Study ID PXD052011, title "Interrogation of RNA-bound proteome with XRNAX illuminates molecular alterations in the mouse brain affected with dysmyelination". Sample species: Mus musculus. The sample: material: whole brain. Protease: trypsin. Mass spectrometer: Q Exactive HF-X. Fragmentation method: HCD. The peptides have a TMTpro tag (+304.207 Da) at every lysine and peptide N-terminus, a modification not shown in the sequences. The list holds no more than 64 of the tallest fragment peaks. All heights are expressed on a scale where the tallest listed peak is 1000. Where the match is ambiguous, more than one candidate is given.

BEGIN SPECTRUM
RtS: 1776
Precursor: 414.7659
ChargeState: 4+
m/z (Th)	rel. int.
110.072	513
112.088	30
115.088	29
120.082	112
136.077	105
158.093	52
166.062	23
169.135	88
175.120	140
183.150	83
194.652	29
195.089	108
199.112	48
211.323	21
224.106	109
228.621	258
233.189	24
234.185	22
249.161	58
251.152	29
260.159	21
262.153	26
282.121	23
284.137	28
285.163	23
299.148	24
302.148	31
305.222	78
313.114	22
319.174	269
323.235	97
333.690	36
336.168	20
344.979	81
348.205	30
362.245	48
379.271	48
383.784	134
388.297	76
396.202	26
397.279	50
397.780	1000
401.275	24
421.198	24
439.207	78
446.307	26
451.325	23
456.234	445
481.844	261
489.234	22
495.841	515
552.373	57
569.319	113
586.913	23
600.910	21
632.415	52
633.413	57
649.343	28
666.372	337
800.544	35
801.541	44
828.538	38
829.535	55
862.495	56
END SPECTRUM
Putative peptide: GKPVPIHGSR
Estimated confidence: very high
Could also be: none found
Modifications: only the fixed ones; Molecular formula: C62[13C]14H128N18[15N]4O18; Theoretical neutral mass: 1655.0128 Da; Precursor mass error: +13.1 ppm; Bond coverage: 8 of 9
Peaks accounted for:
175.120: y1 +R
262.153: y2 +S
319.174: y3 +G
456.234: y4 +H
228.621: y4²⁺
569.319: y5 +I
285.163: y5²⁺
666.372: y6 +P
333.690: y6²⁺
862.495: y8 +PV
446.307: b3²⁺ +GKP
495.841: b4²⁺ +V
600.910: b6²⁺ +PI
158.093: y1-NH3
302.148: y3-NH3
439.207: y4-NH3
649.343: y6-NH3
195.089: internal HG
251.152: internal IH
282.121: internal HGS
348.205: internal PIH
110.072: Imm-H
112.088: Imm-R-NH3